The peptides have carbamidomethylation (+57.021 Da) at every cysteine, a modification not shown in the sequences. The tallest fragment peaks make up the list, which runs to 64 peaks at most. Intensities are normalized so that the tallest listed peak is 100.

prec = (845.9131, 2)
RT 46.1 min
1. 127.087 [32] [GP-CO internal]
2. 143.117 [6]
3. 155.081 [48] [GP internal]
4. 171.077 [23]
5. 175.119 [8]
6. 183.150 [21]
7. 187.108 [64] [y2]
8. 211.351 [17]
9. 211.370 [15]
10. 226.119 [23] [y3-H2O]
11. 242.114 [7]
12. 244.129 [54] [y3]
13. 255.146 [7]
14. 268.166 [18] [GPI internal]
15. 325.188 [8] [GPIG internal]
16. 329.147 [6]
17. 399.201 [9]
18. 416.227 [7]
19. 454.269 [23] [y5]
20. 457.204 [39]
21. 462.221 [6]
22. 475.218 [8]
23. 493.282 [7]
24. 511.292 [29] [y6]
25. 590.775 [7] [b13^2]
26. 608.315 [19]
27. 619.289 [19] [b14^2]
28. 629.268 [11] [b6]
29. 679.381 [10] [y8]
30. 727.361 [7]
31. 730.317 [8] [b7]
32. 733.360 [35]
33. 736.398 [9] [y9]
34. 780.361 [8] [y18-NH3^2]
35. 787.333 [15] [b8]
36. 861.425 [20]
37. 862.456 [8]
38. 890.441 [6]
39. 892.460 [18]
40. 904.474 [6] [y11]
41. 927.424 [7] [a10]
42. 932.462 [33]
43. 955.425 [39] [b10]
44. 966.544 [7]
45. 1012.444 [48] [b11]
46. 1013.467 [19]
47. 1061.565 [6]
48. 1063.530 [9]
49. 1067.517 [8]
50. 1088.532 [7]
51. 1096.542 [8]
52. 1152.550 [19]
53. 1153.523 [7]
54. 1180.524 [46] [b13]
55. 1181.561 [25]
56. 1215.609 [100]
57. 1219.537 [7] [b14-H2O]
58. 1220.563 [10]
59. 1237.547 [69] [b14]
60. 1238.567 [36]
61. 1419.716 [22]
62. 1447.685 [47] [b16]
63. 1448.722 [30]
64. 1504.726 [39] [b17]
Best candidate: NGDRGETGPAGPAGPIGPA
P(correct): 99%
PTMs: none | Molecular formula: C70H111N23O26 | Theoretical neutral mass: 1689.8071 Da | Error: +2.7 ppm | Cleavages seen: 9 of 18 | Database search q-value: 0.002 | Organism: Mus musculus | Measured neutral mass: 1689.812 Da

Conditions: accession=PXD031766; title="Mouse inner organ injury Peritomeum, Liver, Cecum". Species of origin: Mus musculus. Recorded for this sample: strain: C57BL/6J; genotype: wild type; material: peritoneum; site: distant wound; treatment: surface matrix labeling with NHS-biotin and distant injury; time: 24 hours post injury; extract: streptavidin pulldown of biotin-labeled matrix. The digestion used trypsin. The mass spectrometer used was Q Exactive HF, with HCD as the fragmentation method.